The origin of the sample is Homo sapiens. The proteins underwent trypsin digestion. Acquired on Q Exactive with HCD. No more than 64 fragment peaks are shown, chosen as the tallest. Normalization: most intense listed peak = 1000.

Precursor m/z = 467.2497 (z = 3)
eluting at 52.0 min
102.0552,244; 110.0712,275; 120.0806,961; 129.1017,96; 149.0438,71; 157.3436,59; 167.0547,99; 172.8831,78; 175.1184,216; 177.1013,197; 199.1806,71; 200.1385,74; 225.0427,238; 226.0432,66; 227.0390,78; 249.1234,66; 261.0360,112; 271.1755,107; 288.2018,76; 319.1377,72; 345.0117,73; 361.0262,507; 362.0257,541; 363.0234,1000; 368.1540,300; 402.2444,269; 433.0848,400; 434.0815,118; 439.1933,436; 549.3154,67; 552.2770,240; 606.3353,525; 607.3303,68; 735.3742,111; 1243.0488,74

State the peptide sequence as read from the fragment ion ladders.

Precursor m/z 467.2497 at 3+ works out to 1398.727 Da neutral mass.

From a start of water plus a proton (19.018), the y ions read from the C-terminal end:
y1 175.1184: +156.1006 = R
y2 288.2018: +113.0834 = L/I
y3 402.2444: +114.0426 = N
y4 549.3154: +147.0710 = F
y5 606.3353: +57.0199 = G
y6 735.3742: +129.0389 = E
Delta mass, final y ion to intact peptide (MH+): 664.36 = an unassigned stretch

The b series goes from the N-terminus, and its starting value is a proton (1.007):
b(n) 368.1540: +367.1467 = an unassigned stretch
b(n) 439.1933: +71.0393 = A
b(n) 552.2770: +113.0837 = L/I

The complement of y 735.3742 lies 113.09 from b 552.2770: L/I

The steps fix <gap 367.1467>ALLEGFNLR, where a mass stands for residues that they leave open. Read L as L or I.

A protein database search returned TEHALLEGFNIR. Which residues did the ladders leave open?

TEH weighs 367.149, for the gap of 367.1467.
Calculated mass 1398.726 Da; observed 1398.727 Da.

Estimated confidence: high
Fragment annotation: 175.1184 y1, 288.2018 y2, 402.2444 y3, 549.3154 y4, 606.3353 y5, 735.3742 y6, 368.1540 b3, 439.1933 b4, 552.2770 b5, 271.1755 y2-NH3, 319.1377 int. GFN, 102.0552 Imm-E, 110.0712 Imm-H, 120.0806 Imm-F